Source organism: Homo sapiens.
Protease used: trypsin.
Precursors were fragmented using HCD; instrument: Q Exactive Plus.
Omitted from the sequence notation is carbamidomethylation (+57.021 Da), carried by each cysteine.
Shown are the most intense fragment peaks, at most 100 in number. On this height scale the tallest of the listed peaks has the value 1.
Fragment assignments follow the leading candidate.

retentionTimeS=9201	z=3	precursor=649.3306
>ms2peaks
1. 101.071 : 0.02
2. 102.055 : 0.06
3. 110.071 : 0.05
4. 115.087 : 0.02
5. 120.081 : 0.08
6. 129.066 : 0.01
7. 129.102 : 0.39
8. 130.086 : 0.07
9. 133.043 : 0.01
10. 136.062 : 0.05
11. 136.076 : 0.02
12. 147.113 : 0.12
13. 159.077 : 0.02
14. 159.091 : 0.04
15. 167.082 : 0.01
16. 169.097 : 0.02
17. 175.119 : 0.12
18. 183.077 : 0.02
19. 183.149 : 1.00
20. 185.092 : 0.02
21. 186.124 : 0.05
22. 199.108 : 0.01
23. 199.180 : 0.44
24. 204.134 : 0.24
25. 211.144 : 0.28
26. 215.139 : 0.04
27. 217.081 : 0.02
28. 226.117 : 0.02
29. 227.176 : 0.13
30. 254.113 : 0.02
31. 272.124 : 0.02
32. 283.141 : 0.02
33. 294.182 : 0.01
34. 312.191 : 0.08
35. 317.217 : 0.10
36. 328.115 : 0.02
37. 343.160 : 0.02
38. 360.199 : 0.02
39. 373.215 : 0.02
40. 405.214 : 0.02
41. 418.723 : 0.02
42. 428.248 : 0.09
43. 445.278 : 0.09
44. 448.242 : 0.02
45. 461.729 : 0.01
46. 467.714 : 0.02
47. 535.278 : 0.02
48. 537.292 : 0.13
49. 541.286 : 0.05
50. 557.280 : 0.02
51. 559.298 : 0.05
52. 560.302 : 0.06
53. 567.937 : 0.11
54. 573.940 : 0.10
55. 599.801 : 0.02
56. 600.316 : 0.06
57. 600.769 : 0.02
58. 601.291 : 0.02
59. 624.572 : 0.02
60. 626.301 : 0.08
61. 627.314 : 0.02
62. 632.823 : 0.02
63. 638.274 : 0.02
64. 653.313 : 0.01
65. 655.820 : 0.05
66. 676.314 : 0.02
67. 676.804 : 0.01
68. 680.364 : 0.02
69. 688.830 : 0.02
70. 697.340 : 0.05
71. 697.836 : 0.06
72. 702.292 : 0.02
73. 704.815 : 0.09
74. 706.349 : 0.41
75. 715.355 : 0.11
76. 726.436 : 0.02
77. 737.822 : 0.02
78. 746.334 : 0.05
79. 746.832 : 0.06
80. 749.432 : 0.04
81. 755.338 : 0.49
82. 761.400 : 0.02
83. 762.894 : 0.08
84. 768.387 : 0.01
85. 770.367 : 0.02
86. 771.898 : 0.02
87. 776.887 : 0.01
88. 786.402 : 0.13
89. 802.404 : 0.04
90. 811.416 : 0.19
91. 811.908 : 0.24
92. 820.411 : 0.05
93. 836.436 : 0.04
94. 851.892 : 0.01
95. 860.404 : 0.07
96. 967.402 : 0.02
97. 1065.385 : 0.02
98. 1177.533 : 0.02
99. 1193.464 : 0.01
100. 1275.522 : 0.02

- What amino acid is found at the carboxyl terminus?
  K = lysine.

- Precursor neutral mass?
  The calculation (m/z − 1.00728) × 3 returns 1944.970 Da.

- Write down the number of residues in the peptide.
  The peptide has 18 residues.

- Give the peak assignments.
  147.11	y_1
204.13	y_2
317.22	y_3
445.28	y_4
560.30	y_5
786.40	y_7
704.82	y_13^2+
755.34	y_14^2+
860.40	y_16^2+
573.94	y_16^3+
227.18	b_2
129.10	y_1-18
130.09	y_1-17
186.12	y_2-18
428.25	y_4-17
768.39	y_7-18
627.31	y_12-98^2+
655.82	y_13-98^2+
706.35	y_14-98^2+
746.33	y_14-18^2+
746.83	y_14-17^2+
762.89	y_15-98^2+
811.42	y_16-98^2+
851.89	y_16-17^2+
199.18	a_2
159.08	internal-TG
183.15	internal-IP-28
211.14	internal-IP
215.14	internal-IT
294.18	internal-PIT-18
312.19	internal-PIT
101.07	immonium Q
102.06	immonium E

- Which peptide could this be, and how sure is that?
  LIPITGGNARS[Phospho]PEDQLGK
Estimated confidence: confident, 99%
Close rivals: -